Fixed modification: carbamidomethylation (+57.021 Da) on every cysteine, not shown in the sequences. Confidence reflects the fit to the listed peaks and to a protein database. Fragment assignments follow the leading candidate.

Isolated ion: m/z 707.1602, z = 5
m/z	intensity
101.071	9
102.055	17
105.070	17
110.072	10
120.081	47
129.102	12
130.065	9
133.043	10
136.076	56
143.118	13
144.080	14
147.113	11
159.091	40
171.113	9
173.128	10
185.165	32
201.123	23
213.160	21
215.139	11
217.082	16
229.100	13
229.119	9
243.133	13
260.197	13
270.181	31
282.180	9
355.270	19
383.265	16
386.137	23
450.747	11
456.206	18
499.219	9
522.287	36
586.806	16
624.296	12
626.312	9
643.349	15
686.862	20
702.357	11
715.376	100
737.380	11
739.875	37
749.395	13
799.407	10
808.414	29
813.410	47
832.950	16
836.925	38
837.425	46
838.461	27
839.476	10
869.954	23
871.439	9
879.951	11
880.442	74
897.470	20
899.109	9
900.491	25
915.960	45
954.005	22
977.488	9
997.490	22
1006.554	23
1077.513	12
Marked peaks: y8++ = 522.287 | y9++ = 586.806 | y10++ = 643.349 | y11++ = 686.862 | y12++ = 715.376 | y13++ = 808.414 | y14++ = 836.925 | y15++ = 880.442 | y16++ = 915.960 | y17++ = 997.490 | y18++ = 1077.513 | b2 = 213.160 | b3 = 270.181 | b4 = 383.265 | b8 = 838.461 | b10 = 1006.554 | y13-H2O++ = 799.407 | y15-H2O++ = 871.439 | a2 = 185.165 | a4 = 355.270 | LG-CO internal = 143.118 | LG internal = 171.113 | SI-CO internal = 173.128 | SI internal = 201.123 | IE-CO internal = 215.139 | IE internal = 243.133 | PAL internal = 282.180 | PTQE internal = 456.206 | PTQEPA internal = 624.296 | immonium Q = 101.071 | immonium E = 102.055 | immonium F = 120.081 | immonium C(cam) = 133.043 | immonium Y = 136.076 | immonium W = 159.091 | y14++ 13C = 837.425
Interpretation: VLGLPTQEPALGTTCYASGWGSIEPEEFLRPR (0.99)
Modified residues: only the fixed ones
Molecular formula: C158H243N41O49S
Matched intensity: 68%
Bond coverage: 16 of 31
Order not fixed by the main ion series: V1-L2, P5-E8, P9-A10, L11-T14, P25-R32

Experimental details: Source species: Homo sapiens. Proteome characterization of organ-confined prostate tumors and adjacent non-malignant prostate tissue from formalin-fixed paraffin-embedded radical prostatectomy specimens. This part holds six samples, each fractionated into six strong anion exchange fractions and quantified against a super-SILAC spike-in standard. Recorded for this sample: material: prostate tissue, FFPE radical prostatectomy; extract: whole cell protein extract, FASP digest; method: super-SILAC spike-in, SAX fractionation, Q Exactive. Enzymatic digestion was performed using trypsin. Fragmentation: HCD.